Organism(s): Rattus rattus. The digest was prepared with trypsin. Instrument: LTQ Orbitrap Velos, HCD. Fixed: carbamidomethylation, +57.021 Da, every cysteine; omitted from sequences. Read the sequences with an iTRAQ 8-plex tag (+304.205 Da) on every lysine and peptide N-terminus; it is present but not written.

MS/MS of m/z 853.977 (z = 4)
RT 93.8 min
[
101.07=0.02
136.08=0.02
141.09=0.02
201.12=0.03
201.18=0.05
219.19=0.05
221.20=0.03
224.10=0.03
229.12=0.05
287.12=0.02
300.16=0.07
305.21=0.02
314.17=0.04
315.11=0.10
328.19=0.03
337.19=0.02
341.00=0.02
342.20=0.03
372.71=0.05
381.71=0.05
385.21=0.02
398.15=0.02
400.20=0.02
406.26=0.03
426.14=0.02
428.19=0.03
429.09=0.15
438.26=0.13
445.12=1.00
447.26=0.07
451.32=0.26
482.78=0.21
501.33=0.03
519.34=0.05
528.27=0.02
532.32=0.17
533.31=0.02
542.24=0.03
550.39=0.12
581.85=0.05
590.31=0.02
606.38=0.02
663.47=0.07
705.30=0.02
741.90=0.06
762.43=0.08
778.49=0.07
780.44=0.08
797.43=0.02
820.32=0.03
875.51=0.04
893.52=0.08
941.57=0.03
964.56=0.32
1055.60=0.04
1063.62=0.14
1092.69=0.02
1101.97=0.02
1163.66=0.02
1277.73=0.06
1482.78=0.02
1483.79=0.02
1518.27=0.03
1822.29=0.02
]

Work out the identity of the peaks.
y(1)	451.32
y(2)	550.39
y(3)	663.47
y(4)	778.49
y(5)	941.57
y(6)	1055.60
y(10)	1482.78
y(10)^2	741.90
b(1)	406.26
b(2)	519.34
b(3)	606.38
b(5)	780.44
b(6)	893.52
b(7)	964.56
b(8)	1063.62
b(10)	1277.73
b(2)-18	501.33
b(5)-18	762.43
b(6)-18	875.51
internal IDA	300.16
internal VVD	314.17
internal PGC	315.11
internal VDL	328.19
internal DLI	342.20
internal AVVD	385.21
internal PGCI	428.19
internal PGCIN	542.24
internal PGCINY	705.30
Imm-Q	101.07
Imm-Y	136.08
whole tag	305.21
y(10) iso1	1483.79

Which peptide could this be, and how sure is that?
1) TISSSLAVVDLIDAIQPGCINYDLVK (near certain)

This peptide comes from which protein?
Plastin-3 (Pls3, Q63598, Rattus norvegicus), residues 548 to 573.

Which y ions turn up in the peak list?
y1, y2, y3, y4, y5, y6 and y10.